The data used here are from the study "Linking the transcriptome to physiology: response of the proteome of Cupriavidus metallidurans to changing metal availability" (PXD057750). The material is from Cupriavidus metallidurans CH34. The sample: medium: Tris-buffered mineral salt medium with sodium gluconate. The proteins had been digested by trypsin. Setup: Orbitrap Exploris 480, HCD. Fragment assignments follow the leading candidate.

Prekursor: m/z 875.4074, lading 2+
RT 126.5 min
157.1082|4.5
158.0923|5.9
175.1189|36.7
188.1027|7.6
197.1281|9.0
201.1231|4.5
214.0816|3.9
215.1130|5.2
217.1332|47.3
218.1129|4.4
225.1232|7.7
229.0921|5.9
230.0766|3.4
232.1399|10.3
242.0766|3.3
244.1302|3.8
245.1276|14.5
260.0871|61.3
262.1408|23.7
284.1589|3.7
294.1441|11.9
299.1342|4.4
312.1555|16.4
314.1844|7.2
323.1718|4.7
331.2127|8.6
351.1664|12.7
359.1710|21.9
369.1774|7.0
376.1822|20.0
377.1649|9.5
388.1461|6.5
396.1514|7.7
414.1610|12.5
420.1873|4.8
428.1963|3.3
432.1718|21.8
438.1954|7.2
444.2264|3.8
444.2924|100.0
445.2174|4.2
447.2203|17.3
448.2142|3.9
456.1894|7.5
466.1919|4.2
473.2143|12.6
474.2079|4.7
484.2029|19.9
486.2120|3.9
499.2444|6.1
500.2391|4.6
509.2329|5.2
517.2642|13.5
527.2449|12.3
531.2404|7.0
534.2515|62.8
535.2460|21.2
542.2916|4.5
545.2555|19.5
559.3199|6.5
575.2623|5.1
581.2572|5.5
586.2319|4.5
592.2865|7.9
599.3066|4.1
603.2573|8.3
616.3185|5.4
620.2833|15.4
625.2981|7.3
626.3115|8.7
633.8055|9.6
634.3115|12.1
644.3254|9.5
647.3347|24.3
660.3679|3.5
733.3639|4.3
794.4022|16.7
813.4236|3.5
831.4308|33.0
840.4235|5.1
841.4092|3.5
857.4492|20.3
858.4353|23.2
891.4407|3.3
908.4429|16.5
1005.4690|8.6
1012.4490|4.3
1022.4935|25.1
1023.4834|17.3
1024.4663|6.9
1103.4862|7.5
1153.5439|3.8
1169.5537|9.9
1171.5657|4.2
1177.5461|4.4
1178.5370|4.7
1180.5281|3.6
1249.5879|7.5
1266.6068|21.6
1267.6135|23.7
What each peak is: 197.1281 a2, 225.1232 b2, 242.0766 internal SGD-18, 244.1302 y2-18, 260.0871 internal SGD, 262.1408 y2, 284.1589 a3, 294.1441 b3-18, 312.1555 b3, 351.1664 b4-18, 359.1710 internal PFN, 369.1774 b4, 376.1822 y3, 388.1461 internal SAND, 447.2203 y4, 466.1919 b5-18, 473.2143 internal PFNN, 484.2029 b5, 534.2515 y5, 581.2572 b6, 620.2833 internal PFNNF, 625.2981 y11-17^2, 633.8055 y11^2, 634.3115 y11^2 iso1, 647.3347 y6, 733.3639 internal PFNNFI, 794.4022 y7, 908.4429 y8, 1005.4690 y9-17, 1022.4935 y9, 1103.4862 b10, 1169.5537 y10, 1249.5879 y11-17, 1266.6068 y11, 1267.6135 y11 iso1
Peptide call: (pyro)-QLSGDPFNNFISANDK
Confidence: secure, 99%
Next best: none
Theoretical neutral mass: 1748.8006 Da | Precursor mass error: -0.2 ppm | Bond coverage: 13 of 15 | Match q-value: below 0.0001 | From protein: 30S ribosomal protein S1 (rpsA, Q1LQG8) | Taxon: Cupriavidus metallidurans | Residues whose order the peaks leave open: Q1-L2, D15-K16